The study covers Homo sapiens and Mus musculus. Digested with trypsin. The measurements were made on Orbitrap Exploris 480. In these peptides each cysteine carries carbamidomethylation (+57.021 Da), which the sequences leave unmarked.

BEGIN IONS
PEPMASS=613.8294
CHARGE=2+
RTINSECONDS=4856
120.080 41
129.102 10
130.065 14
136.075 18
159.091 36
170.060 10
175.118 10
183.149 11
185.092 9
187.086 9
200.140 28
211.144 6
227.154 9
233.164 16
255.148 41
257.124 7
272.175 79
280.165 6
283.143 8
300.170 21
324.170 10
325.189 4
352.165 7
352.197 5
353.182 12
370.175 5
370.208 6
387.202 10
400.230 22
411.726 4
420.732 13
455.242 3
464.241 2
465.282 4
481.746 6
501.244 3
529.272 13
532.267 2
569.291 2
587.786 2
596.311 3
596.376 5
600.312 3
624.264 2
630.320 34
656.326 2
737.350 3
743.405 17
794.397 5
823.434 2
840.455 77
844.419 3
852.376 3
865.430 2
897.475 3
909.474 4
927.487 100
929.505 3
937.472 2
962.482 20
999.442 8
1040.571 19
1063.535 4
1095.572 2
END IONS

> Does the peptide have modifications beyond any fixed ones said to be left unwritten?
No modifications to list.

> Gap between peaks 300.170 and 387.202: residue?
A residue mass of 87.032, that of serine (S), matches the observed gap of 87.032.

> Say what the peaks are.
175.118 y1 +R; 272.175 y2 +P; 400.230 y4 +GA; 529.272 y5 +E; 630.320 y6 +T; 743.405 y7 +L; 840.455 y8 +P; 420.732 y8²⁺; 927.487 y9 +S; 1040.571 y10 +L; 300.170 b2 +WL; 387.202 b3 +S; 255.148 y2-NH3; 823.434 y8-NH3; 411.726 y8-H2O²⁺; 909.474 y9-H2O; 455.242 y9-H2O²⁺; 937.472 b9-H2O; 183.149 int(PL-CO); 185.092 int(SP); 211.144 int(PL); 569.291 int(PLTEGA); 159.091 immonium W

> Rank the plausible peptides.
{"WLSPLTEGAPR": "99%"}

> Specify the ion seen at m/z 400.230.
The peak at m/z 400.230 is assigned to y4, which represents the last 4 residues (GAPR), charge 1+.